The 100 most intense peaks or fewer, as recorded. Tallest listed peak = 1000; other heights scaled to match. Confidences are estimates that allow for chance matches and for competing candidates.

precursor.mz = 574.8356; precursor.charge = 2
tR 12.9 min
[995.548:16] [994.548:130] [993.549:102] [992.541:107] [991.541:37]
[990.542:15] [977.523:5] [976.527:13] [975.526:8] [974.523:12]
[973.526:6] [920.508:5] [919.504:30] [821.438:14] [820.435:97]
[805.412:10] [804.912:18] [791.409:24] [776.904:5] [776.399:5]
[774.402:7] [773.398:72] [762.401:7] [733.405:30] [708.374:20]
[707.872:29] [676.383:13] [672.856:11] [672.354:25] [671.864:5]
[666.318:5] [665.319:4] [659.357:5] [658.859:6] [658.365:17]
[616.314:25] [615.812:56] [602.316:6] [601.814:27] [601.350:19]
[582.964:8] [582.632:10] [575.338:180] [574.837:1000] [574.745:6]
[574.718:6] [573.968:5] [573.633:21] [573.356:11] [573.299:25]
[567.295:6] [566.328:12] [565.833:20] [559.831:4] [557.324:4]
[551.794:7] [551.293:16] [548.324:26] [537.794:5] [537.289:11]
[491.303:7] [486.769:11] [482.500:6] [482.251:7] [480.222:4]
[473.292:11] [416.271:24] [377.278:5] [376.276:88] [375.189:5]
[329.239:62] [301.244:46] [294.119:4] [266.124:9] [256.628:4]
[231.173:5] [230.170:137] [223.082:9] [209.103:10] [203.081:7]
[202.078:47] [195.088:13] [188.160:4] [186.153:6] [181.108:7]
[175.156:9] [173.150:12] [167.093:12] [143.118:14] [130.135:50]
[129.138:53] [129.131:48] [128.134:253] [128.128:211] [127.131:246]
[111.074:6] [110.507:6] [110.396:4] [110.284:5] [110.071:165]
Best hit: [+229.1629]-VSGQGDK[+229.1629] (99%)
Modifications: a TMT 6/10/11-plex tag on the N-terminus and a TMT 6/10/11-plex tag on K7
Molecular formula: C43[13C]8H87N11[15N]2O16
Explained intensity: 67%
Bond coverage: 6 of 6
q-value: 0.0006
Residues whose order the peaks leave open: none
Peak labels:
- 127.131: reporter
- 128.128: reporter
- 128.134: reporter
- 129.131: reporter
- 129.138: reporter
- 130.135: reporter
- 230.170: intact tag
- 231.173: intact tag isotope
- 301.244: a1
- 329.239: b1
- 376.276: y1
- 377.278: y1 isotope
- 416.271: b2
- 473.292: b3
- 491.303: y2
- 548.324: y3
- 565.833: p-H2O++
- 573.356: a4
- 574.837: p++
- 575.338: p++ isotope
- 601.350: b4
- 676.383: y4
- 733.405: y5
- 773.398: b6
- 774.402: b6 isotope
- 820.435: y6
- 821.438: y6 isotope

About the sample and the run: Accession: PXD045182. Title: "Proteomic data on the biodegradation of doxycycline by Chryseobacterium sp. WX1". This sample is of Chryseobacterium sp. P567 origin. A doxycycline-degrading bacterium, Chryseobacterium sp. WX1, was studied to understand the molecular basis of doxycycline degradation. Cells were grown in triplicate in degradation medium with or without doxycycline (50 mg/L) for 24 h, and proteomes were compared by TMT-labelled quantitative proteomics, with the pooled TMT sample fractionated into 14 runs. The sample: strain: WX1; material: cells; time: 24 h; medium: doxycycline degradation medium. Proteins were subjected to digestion with trypsin. Setup: Orbitrap Exploris 480, HCD.